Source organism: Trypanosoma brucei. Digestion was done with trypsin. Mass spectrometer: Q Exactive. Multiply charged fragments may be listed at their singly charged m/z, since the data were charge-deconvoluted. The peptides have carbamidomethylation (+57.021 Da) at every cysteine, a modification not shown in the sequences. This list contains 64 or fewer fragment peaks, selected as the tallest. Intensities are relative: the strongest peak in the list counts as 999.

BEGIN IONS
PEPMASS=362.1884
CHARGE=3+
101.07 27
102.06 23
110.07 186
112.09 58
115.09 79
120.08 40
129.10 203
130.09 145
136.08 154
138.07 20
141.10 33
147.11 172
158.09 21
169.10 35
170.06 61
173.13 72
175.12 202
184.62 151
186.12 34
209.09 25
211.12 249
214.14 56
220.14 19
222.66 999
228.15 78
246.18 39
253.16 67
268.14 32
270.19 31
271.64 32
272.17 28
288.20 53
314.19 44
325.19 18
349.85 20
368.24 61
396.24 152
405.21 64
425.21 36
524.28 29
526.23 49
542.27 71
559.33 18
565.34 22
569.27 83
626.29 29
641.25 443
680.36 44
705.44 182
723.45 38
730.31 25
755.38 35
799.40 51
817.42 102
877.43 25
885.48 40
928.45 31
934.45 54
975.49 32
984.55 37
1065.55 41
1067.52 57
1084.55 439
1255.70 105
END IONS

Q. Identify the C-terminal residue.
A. Arginine, written R.

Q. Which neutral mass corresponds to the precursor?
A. 1083.543 Da; that is (m/z − 1.00728) times 3.

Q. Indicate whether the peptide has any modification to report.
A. Yes. The peptide carries the following: cyclisation to pyroglutamate on the N-terminus.

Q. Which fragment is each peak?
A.
Imm-Q	101.07
Imm-E	102.06
Imm-R-NH3	112.09
y1-NH3	158.09
y1	175.12
y3-NH3 2+	214.14
y3 2+	222.66
b2	268.14
y2-NH3	314.19
b4	526.23
y4	559.33
b5	641.25
y6-H2O	799.40
y6	817.42
precursor	1084.55

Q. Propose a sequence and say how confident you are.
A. {"(pyro)-QREEDLRR": 0.98}

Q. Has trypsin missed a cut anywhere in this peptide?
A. The chain stayed uncut after R2 and R7, which makes 2.

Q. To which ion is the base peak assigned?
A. m/z 222.66 = y3 2+; the last 3 residues (LRR), charge 2+.